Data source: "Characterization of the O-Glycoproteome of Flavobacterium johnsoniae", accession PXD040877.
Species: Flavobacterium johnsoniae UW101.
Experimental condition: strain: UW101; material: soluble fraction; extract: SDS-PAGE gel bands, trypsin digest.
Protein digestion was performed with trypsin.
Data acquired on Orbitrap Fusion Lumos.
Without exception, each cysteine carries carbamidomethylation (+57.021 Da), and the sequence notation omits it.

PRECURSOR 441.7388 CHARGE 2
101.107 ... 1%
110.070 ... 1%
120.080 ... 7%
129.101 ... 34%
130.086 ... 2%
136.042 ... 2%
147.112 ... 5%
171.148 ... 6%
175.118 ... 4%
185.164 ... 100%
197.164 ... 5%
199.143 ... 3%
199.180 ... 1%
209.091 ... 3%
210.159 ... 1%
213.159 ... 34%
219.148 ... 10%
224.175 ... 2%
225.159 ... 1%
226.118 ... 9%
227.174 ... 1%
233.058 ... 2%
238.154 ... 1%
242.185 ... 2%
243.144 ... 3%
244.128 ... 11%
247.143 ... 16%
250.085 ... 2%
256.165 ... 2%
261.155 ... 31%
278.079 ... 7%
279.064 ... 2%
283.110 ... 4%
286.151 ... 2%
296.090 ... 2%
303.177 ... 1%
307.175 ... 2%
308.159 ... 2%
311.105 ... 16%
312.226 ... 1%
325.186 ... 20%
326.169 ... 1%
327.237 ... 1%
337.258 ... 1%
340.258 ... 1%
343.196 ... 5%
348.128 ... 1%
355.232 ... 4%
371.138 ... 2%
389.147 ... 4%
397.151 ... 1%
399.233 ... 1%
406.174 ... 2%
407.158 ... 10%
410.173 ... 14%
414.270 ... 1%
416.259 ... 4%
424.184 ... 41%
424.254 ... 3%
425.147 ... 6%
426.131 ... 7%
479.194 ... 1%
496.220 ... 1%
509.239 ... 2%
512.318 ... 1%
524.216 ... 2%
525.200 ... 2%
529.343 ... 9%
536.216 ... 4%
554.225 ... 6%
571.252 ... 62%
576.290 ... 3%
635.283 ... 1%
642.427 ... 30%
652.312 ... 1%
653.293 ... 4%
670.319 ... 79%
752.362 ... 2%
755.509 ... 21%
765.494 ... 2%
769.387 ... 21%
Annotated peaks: 147.112 y1, 261.155 y2, 424.184 y3, 571.252 y4, 670.319 y5, 769.387 y6, 213.159 b2, 312.226 b3, 129.101 y1-H2O, 130.086 y1-NH3, 243.144 y2-H2O, 244.128 y2-NH3, 406.174 y3-H2O, 407.158 y3-NH3, 554.225 y4-NH3, 653.293 y5-NH3, 752.362 y6-NH3, 185.164 a2, 171.148 internal VV-CO, 199.143 internal VV, 219.148 internal VF-CO, 247.143 internal VF, 250.085 internal M(diox)N-CO, 278.079 internal M(diox)N, 283.110 internal FM(diox)-CO, 311.105 internal FM(diox), 410.173 internal VFM(diox), 425.147 internal FM(diox)N, 509.239 internal VVFM(diox), 524.216 internal VFM(diox)N, 101.107 K immonium, 120.080 F immonium
Top hit: IVVFM(diox)NK
Est. probability: 0.90
Modifications: dioxidation on M5
Chemical formula: C40H67N9O11S
Calculated mass: 881.4681 Da
Cleavages seen: 6 of 6
From protein: Elongation factor Tu (tuf, A5FIJ9)
Residues: 131-137
Organism: Flavobacterium johnsoniae
Precursor neutral mass: 881.463 Da